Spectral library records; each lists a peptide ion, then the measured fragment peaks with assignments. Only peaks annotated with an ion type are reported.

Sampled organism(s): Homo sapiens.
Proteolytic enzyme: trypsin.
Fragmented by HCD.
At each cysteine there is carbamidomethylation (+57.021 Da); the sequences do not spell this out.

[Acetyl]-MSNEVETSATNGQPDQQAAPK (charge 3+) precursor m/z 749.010
146.065	5	a1
147.114	2	y1
174.060	14	b1
202.083	12	internal-SN
216.100	2	internal-TN
244.093	4	internal-NE
244.168	22	y2
315.204	10	y3
331.128	17	internal-SNE
357.125	4	b3-18
375.138	3	b3
386.238	3	y4
427.724	25	y8^2
469.204	2	internal-QPDQ
486.169	5	b4-18
504.179	21	b4
603.253	11	b5
611.281	6	internal-PDQQAA
642.366	4	y6
757.383	3	y7
837.419	4	y8-17
854.443	100	y8
1039.528	8	y10
1254.618	5	y12
Certainty: firm